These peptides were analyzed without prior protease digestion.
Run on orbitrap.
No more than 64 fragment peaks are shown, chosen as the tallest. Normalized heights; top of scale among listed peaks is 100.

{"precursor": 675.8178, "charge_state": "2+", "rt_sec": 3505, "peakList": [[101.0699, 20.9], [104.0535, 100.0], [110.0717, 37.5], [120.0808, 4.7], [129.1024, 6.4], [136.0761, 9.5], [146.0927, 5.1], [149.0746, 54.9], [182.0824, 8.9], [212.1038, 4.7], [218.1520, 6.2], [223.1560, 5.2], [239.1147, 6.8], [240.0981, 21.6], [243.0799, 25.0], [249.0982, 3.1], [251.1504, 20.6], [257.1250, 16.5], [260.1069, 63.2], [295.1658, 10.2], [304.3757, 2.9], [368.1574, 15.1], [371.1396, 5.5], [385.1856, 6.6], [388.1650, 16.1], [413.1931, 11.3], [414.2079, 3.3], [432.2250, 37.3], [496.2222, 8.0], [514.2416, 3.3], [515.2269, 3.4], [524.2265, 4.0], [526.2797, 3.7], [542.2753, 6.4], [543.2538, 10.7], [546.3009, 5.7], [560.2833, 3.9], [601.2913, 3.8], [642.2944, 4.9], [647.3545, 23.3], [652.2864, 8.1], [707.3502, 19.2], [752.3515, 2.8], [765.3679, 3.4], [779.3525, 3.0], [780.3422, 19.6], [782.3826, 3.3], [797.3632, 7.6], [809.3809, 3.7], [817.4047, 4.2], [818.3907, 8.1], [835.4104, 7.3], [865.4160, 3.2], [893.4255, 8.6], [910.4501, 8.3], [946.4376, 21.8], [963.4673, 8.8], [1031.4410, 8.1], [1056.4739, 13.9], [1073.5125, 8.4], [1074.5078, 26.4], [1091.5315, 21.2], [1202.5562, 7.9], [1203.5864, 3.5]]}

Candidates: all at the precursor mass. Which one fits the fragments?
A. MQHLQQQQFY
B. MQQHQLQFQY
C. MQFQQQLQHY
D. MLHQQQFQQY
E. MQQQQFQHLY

Option E, MQQQQFQHLY. b and y ions that find a matching peak: 3 for A, 5 for B, 4 for C, 1 for D and 11 for E.

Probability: 0.99
Annotation:
mz,ion
101.0699,Imm-Q
104.0535,Imm-M
110.0717,Imm-H
120.0808,Imm-F
136.0761,Imm-Y
182.0824,y1
223.1560,int HL-28
243.0799,b2-17
251.1504,int HL
257.1250,int QQ
260.1069,b2
295.1658,y2
371.1396,b3-17
385.1856,int QQQ
388.1650,b3
413.1931,int FQH
432.2250,y3
526.2797,int FQHL
542.2753,y4-18
543.2538,y4-17
560.2833,y4
707.3502,y5
818.3907,y6-17
835.4104,y6
946.4376,y7-17
963.4673,y7
1056.4739,b8
1074.5078,y8-17
1091.5315,y8
1202.5562,y9-17